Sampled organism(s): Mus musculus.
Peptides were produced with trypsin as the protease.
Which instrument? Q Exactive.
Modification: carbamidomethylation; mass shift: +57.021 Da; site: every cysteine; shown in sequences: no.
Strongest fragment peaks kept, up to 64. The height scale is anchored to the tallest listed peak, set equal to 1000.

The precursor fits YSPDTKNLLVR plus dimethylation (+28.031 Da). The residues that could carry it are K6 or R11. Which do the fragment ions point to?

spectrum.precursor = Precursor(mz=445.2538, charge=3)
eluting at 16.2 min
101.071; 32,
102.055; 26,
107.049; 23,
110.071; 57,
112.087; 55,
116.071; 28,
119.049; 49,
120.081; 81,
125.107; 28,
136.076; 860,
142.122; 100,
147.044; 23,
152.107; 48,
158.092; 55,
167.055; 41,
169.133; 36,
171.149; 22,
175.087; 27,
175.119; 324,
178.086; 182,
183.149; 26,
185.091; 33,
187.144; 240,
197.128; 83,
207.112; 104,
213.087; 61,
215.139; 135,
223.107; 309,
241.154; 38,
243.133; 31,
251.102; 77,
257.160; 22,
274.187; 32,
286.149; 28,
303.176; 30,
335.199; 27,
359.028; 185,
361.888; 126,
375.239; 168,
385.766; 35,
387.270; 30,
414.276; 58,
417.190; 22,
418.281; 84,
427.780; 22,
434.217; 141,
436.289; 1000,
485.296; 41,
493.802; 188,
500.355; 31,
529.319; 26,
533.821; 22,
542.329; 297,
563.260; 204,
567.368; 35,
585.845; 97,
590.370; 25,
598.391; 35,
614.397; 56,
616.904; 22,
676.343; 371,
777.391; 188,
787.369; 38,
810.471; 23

Site = K6; peptide = YSPDTK(+28.03)NLLVR. Take y_1 at 175.119, y_2 at 274.187 and y_5 at 614.397: this evidence fits K6 and not R11.

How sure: high
Fragment assignments: {"imm R-NH3": 112.087, "imm Y": 136.076, "y_1-NH3": 158.092, "y_1": 175.119, "int. SP": 185.091, "int. PD": 213.087, "a_2": 223.107, "b_2": 251.102, "y_2-NH3": 257.160, "y_2": 274.187, "y_9+++": 361.888, "y_6++": 385.766, "y_3": 387.270, "y_7-NH3++": 427.780, "y_7++": 436.289, "y_8++": 493.802, "y_4": 500.355, "y_9-NH3++": 533.821, "y_9++": 542.329, "y_10++": 585.845, "y_5": 614.397}